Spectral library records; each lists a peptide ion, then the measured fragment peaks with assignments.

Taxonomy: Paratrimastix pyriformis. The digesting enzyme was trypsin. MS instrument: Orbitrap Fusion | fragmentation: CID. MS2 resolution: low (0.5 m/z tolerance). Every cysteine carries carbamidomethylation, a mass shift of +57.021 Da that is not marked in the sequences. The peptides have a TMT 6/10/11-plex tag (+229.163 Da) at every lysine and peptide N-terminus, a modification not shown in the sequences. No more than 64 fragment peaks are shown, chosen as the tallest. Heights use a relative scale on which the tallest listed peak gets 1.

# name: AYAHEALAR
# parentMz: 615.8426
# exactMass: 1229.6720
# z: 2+
m/z abundance ion
175.13 0.084 y1+
230.13 0.201
248.38 0.051
273.31 0.048 a1+
301.25 0.200 b1+
336.80 0.121 b4++
342.23 0.040 y3-NH3+
387.31 0.068
401.26 0.301 b5++
430.33 0.613 y4+
436.72 1.000 b6++
464.31 0.191 b2+
473.14 0.036
479.37 0.088
480.11 0.037
484.42 0.052
492.35 0.069
493.27 0.345 b7++
507.36 0.044 a3+
528.83 0.183 b8++
535.36 0.281 b3+
536.40 0.046 b3+ isotope
537.25 0.068
538.02 0.056
559.04 0.112
564.32 0.048
571.85 0.040
582.84 0.042
583.57 0.098
585.68 0.184
588.90 0.068
593.44 0.062
594.80 0.085
596.97 0.049
597.96 0.071
604.33 0.036
605.72 0.048
606.75 0.317 parent-H2O++
607.46 0.207
608.41 0.039
672.28 0.188 b4+
696.04 0.129
696.76 0.071
767.39 0.196 y7+
768.40 0.046 y7+ isotope
773.44 0.111 a5+
799.83 0.056
801.29 0.570 b5+
802.40 0.071 b5+ isotope
872.45 0.159 b6+
930.57 0.404 y8+
931.61 0.034 y8+ isotope
983.36 0.059
985.54 0.232 b7+
1001.56 0.122
1002.23 0.075
1056.57 0.254 b8+
1057.51 0.085 b8+ isotope
1072.61 0.140
1073.56 0.336
1074.59 0.325
1075.62 0.242
1076.59 0.183
1077.50 0.062
$$$$
P(correct): 99%